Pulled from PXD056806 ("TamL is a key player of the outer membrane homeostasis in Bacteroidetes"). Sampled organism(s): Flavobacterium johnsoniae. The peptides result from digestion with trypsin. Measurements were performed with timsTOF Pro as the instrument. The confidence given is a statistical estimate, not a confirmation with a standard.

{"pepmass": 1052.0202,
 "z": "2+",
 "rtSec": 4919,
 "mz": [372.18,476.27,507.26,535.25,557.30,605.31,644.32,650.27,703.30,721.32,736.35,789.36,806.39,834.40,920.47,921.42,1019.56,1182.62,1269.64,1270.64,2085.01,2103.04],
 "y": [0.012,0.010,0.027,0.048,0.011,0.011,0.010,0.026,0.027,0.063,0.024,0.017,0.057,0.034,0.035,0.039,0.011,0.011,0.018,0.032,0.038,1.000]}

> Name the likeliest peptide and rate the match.
YGGSGLDAISYVIAMEEISK (high, 99%)

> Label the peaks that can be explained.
{"476.27": "y4", "535.25": "b6", "605.31": "y5", "650.27": "b7", "703.30": "b8-H2O", "721.32": "b8", "736.35": "y6", "834.40": "b9", "920.47": "y8", "921.42": "b10", "1019.56": "y9", "1182.62": "y10", "1269.64": "y11", "2103.04": "precursor"}

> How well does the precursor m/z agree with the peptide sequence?
We calculate m/z 1052.0194, so the error is +0.8 ppm.